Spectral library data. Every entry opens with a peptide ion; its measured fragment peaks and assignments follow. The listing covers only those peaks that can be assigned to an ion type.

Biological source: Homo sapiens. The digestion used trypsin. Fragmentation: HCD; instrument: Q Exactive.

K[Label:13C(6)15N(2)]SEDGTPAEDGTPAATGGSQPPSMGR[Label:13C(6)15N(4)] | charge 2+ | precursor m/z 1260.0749
242.148 : 153 <y2>
298.140 : 52 <int(PAE)>
373.189 : 49 <y3>
468.216 : 389 <b4>
557.272 : 191 <y5>
598.289 : 61 <a6>
608.276 : 343 <b6-H2O>
626.284 : 356 <b6>
654.325 : 1000 <y6>
782.381 : 93 <y7>
794.375 : 61 <b8>
869.414 : 44 <y8>
923.410 : 51 <b9>
926.425 : 48 <y9>
947.444 : 44 <y20^2>
983.457 : 238 <y10>
1038.444 : 244 <b10>
1084.496 : 165 <y11>
1155.532 : 129 <y12>
1196.508 : 140 <b12>
1226.584 : 53 <y13>
1251.058 : 155 <parent-H2O^2>
1323.637 : 557 <y14>
1424.667 : 57 <y15>
1481.695 : 282 <y16>
1596.707 : 117 <y17>
1893.830 : 201 <y20>
2051.903 : 50 <y22>
How sure: 0.99

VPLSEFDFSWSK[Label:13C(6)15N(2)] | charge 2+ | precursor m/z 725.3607
120.081 : 279 <Imm-F>
137.116 : 166 <y1-H2O>
155.127 : 145 <y1>
159.091 : 229 <Imm-W>
169.133 : 440 <a2>
183.149 : 1000 <int(PL-CO)>
197.128 : 541 <b2>
201.123 : 94 <int(LS)>
211.144 : 378 <int(PL)>
217.081 : 76 <int(SE)>
242.159 : 334 <y2>
298.176 : 191 <int(PLS)>
310.212 : 77 <b3>
427.219 : 74 <int(PLSE)>
428.237 : 230 <y3>
515.270 : 262 <y4>
662.334 : 296 <y5>
666.820 : 68 <y11-H2O^2>
675.825 : 200 <y11^2>
777.363 : 134 <y6>
924.430 : 230 <y7>
1053.472 : 152 <y8>
1122.485 : 67 <y9-H2O>
1140.506 : 767 <y9>
1253.593 : 307 <y10>
1350.651 : 75 <y11>
How sure: 0.99

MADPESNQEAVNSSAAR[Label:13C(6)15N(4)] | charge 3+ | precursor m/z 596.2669
101.071 : 345 <Imm-Q>
102.055 : 518 <Imm-E>
104.053 : 395 <Imm-M>
175.089 : 118 <a2>
185.127 : 655 <y1>
199.108 : 126 <y4-NH3^2>
203.084 : 303 <b2>
318.111 : 373 <b3>
342.130 : 129 <int(DPE)>
414.233 : 301 <y4>
428.176 : 116 <int(PESN)>
501.264 : 492 <y5>
544.206 : 124 <b5>
598.280 : 146 <y6-NH3>
615.307 : 1000 <y6>
714.377 : 488 <y7>
785.409 : 634 <y8>
How sure: 0.99

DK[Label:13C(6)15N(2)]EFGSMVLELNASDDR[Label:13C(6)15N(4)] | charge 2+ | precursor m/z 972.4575
120.081 : 668 <Imm-F>
185.127 : 1000 <y1>
234.133 : 581 <b2-H2O>
252.143 : 720 <b2>
300.153 : 795 <y2>
363.174 : 410 <b3-H2O>
381.185 : 714 <b3>
528.255 : 236 <b4>
573.254 : 237 <y5>
687.289 : 379 <y6>
800.374 : 621 <y7>
929.416 : 584 <y8>
1042.500 : 968 <y9>
1141.573 : 722 <y10>
1272.614 : 442 <y11>
1359.642 : 290 <y12>
1416.663 : 714 <y13>
1563.730 : 568 <y14>
How sure: 0.99

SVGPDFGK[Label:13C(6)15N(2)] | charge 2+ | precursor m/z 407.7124
120.080 : 25 <Imm-F>
127.086 : 70 <int(GP-CO)>
137.116 : 57 <y1-H2O>
155.081 : 47 <int(GP)>
155.126 : 44 <y1>
159.112 : 1000 <a2>
187.107 : 114 <b2>
194.138 : 22 <y2-H2O>
212.148 : 115 <y2>
213.086 : 59 <int(PD)>
244.128 : 12 <b3>
270.107 : 182 <int(GPD)>
286.151 : 35 <y5^2>
359.215 : 176 <y3>
360.155 : 13 <int(PDF)>
417.175 : 36 <int(GPDF)>
571.294 : 46 <y5>
610.305 : 16 <y6-H2O>
628.315 : 266 <y6>
How sure: 0.99